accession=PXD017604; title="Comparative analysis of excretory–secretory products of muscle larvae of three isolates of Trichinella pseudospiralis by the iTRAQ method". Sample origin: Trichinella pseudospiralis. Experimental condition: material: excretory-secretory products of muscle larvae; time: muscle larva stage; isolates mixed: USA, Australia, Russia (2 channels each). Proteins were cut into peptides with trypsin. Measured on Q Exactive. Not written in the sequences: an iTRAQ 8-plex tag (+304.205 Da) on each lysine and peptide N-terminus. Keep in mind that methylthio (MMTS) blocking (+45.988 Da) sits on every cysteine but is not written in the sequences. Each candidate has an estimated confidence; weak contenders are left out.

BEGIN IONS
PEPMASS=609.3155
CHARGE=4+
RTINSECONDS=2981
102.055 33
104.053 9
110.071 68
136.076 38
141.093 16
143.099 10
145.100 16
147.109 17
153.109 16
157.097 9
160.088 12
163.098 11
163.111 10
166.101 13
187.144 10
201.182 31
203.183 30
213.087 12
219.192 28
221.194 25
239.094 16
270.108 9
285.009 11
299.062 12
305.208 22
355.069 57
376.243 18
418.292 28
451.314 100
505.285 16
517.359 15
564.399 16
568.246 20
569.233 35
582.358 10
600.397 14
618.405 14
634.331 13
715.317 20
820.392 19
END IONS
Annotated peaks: 451.314 (y1), 564.399 (y2), 569.233 (b2), 102.055 (imm. E), 104.053 (imm. M), 110.071 (imm. H)
Match: CDLGNEAMHVIHAEIK, probability 60%